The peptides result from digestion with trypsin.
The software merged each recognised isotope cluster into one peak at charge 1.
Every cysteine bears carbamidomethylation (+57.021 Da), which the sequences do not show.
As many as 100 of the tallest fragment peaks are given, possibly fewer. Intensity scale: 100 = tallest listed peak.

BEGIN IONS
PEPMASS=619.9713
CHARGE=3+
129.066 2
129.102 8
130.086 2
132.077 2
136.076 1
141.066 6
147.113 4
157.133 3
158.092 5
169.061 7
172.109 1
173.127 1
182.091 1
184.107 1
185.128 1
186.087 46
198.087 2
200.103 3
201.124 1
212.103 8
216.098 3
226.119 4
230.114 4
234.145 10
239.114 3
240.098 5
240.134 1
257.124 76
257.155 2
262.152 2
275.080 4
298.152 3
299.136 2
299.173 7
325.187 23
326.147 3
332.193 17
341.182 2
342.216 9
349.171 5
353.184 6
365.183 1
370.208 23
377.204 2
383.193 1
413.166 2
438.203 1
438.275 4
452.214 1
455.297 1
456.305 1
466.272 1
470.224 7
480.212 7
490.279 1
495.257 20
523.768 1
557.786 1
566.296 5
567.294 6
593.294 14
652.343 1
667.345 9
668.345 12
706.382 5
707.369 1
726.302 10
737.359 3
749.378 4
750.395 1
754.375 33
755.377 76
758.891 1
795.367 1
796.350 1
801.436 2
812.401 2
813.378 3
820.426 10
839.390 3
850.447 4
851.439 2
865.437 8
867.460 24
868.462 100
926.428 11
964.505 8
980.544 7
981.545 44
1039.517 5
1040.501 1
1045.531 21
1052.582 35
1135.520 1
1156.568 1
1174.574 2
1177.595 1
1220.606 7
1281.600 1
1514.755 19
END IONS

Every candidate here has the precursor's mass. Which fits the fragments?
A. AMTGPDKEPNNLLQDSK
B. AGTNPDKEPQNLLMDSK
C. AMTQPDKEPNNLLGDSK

Option B: AGTNPDKEPQNLLMDSK.

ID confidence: confident
Explained peaks: b14++ (755.377); y9 (1045.531); y13 (1514.755); y5 (593.294); y7 (820.426); y2 (234.145); b3-H2O (212.103); y1-H2O (129.102); y15++ (865.437); int PDKE (470.224); y4 (480.212); y6 (706.382); y3 (349.171); y1 (147.113); y13-NH3++ (749.378); b3 (230.114); b8 (813.378); b4-H2O (326.147); b2 (129.066); y10 (1174.574); y1-NH3 (130.086); int PDK (341.182); b8-NH3 (796.350); b8-H2O (795.367); y10-H2O (1156.568); b11-NH3 (1135.520)